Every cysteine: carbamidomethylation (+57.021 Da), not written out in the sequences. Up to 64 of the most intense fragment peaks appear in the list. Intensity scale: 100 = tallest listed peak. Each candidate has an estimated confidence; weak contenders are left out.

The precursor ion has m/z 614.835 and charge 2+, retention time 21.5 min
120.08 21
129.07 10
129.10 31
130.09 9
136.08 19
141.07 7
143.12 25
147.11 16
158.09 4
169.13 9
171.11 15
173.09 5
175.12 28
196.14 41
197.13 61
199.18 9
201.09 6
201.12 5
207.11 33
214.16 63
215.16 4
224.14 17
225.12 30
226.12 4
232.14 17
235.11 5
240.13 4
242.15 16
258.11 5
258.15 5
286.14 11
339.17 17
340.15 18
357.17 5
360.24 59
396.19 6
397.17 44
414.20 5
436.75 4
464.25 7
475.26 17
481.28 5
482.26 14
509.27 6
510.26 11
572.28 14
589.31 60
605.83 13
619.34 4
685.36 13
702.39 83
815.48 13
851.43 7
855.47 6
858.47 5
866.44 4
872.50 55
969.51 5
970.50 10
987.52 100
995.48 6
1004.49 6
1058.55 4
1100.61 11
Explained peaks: 175.12 (y1 +R), 232.14 (y2 +G), 360.24 (y3 +K), 475.26 (y4 +D), 589.31 (y5 +N), 702.39 (y6 +L), 815.48 (y7 +L), 872.50 (y8 +G), 436.75 (y8++), 987.52 (y9 +D), 1100.61 (y10 +L), 242.15 (b2 +QL), 357.17 (b3 +D), 414.20 (b4 +G), 158.09 (y1-NH3), 572.28 (y5-NH3), 685.36 (y6-NH3), 855.47 (y8-NH3), 969.51 (y9-H2O), 970.50 (y9-NH3), 224.14 (b2-H2O), 225.12 (b2-NH3), 339.17 (b3-H2O), 340.15 (b3-NH3), 396.19 (b4-H2O), 397.17 (b4-NH3), 509.27 (b5-H2O), 510.26 (b5-NH3), 851.43 (b8-H2O), 214.16 (a2), 605.83 (precursor-H2O++), 143.12 (internal GL-CO), 171.11 (internal GL), 286.14 (internal LDG)
Sequences that fit:
#1 QLDGLLNDKGR (confidence 99%)
Modifications: none; Calculated monoisotopic mass: 1227.6571 Da; Intensity explained: 69%; Residues whose order the peaks leave open: none

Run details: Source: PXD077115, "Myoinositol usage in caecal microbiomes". Species sampled: Gallus gallus. Experimental condition: material: enrichment culture cell pellet from caecal digesta; treatment: 13C-labelled myo-inositol, 1 mM; dose: 1 mM; time: 8 hour incubation; medium: anaerobic minimal medium, 39 °C. The protease used was trypsin. The peptide ions were fragmented by HCD; the mass spectrometer was Q Exactive HF.